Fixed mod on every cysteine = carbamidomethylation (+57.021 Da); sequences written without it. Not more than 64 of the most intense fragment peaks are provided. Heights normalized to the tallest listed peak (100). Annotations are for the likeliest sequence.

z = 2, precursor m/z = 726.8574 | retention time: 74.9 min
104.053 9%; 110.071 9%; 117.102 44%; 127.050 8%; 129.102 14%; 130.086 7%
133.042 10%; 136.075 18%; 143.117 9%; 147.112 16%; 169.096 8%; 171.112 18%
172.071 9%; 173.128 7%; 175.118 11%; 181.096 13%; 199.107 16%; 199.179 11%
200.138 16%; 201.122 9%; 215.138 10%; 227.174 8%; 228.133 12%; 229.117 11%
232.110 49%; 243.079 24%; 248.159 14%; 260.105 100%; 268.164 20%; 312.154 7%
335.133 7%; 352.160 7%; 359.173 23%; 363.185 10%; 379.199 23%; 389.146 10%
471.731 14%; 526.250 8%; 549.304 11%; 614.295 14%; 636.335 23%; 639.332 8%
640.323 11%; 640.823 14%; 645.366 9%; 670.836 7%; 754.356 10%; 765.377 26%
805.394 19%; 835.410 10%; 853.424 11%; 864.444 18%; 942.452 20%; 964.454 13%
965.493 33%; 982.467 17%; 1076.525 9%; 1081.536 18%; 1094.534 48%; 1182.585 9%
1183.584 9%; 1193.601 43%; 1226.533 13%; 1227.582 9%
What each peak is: 147.112: y1, 248.159: y2, 379.199: y3, 549.304: y5, 636.335: y6, 765.377: y7, 864.444: y8, 965.493: y9, 1094.534: y10, 1193.601: y11, 260.105: b2, 359.173: b3, 129.102: y1-H2O, 130.086: y1-NH3, 1076.525: y10-H2O, 232.110: a2, 143.117: GI-CO internal, 171.112: GI internal, 173.128: TV-CO internal, 201.122: TV internal, 229.117: VE internal, 389.146: CVE internal, 104.053: immonium M, 133.042: immonium C(cam)
Call: VCVETVESGIMTK
Reliability: secure, 99%
PTMs: only the fixed ones
Formula: C60H105N15O22S2
Theoretical neutral mass: 1451.7000 Da
Precursor error: +0.2 ppm
Matched intensity: 51%
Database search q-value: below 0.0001
From protein: Isocitrate dehydrogenase [NADP] (IDH2, A0A671XGY4)
Taxon: Sparus aurata
Neutral mass: 1451.700 Da

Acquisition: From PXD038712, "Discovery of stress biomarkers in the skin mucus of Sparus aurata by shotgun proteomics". The biological material was derived from Sparus aurata. Conditions of this sample: material: skin mucus; treatment: hypoxia. The peptides result from digestion with trypsin. The measurements were made on Q Exactive.